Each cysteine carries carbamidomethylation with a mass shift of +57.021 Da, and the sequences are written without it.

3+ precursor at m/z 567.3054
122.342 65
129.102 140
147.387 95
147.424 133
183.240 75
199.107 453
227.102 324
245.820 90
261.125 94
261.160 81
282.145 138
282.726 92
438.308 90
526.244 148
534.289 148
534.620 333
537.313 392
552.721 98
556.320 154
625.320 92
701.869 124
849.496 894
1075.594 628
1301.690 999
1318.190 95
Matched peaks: 537.313 y5; 849.496 y8 +PSK; 1075.594 y10 +PE; 1301.690 y12 +PE; 701.869 y13^2+ +T; 625.320 b6; 129.102 y1-H2O; 199.107 int PT; 227.102 int PE
Best hit: VPTTPEPEPSKPGHVK
Certainty: probable, 90%
Molecular formula: C76H122N20O24 | Precursor error: +0.2 ppm | Cleavages seen: 5 of 15 | Protein match: Zinc finger CCHC domain-containing protein 8 homolog (LOC113491755, A0A7E5V8V2) | Position in protein: 646-661 | Organism: Trichoplusia ni | Order not shown by the fragments: V1-T3, P5-E6, P7-E8, P9-K11, P12-K16

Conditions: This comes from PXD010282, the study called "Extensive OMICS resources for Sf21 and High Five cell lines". Species in the dataset: Spodoptera frugiperda and Trichoplusia ni. Sample details: strain: High Five; material: cells; extract: tryptic peptides, high pH reversed-phase prefractionated; method: MaxQuant Andromeda peak list, HCD FTMS. The proteins were cleaved with trypsin. Processing: isotope clusters collapsed and converted to charge 1; other peaks left as measured.